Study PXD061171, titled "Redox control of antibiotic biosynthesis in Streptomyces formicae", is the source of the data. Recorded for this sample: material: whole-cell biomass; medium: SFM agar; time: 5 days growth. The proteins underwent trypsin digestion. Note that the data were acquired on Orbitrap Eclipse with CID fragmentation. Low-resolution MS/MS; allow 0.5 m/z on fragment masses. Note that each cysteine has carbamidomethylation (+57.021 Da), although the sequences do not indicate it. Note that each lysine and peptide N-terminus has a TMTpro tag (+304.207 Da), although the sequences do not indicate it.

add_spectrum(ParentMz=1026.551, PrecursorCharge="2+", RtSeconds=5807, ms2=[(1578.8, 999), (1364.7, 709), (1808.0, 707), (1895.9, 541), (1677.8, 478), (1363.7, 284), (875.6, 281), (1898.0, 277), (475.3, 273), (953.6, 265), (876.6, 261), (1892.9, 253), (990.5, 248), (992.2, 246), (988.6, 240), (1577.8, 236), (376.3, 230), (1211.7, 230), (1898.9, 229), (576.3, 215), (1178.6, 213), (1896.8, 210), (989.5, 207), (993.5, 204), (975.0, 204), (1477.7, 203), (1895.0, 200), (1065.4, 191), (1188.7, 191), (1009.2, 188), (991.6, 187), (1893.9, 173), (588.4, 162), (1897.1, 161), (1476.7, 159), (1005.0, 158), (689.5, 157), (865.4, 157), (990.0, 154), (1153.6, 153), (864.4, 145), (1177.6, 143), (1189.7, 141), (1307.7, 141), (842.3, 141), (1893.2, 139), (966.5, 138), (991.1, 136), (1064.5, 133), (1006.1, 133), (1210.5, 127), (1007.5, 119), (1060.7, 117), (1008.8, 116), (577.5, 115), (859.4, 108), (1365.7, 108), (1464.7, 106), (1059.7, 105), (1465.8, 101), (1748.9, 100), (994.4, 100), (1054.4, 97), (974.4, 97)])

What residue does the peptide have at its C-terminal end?
The residue is arginine (R).

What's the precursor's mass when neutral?
Multiplying (m/z − 1.00728) by 2 gives a neutral mass of 2051.087 Da.

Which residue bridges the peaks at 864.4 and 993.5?
Measured gap 129.1 versus residue mass 129.0: a match to glutamate (E).

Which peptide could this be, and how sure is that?
AVTLGEIAEFELGGDAR, 99%

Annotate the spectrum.
y13 (1363.7); b6 (875.6); b2 or y5 (475.3); b7 (988.6); y15 (1577.8); b1 (376.3); b3 (576.3); y9 (993.5); b9 (1188.7); y6 (588.4); y14 (1476.7); b4 (689.5); y8 (864.4); y11 (1177.6); b9 iso1 (1189.7); y10 (1064.5); b11 (1464.7); b8 (1059.7); b11 iso1 (1465.8); y9 iso1 (994.4)

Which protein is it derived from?
Phytoene dehydrogenase (KY5_2084, A0A291Q667), residues 175 to 191.

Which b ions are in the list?
b1, b3, b4, b6, b7, b8, b9 and b11.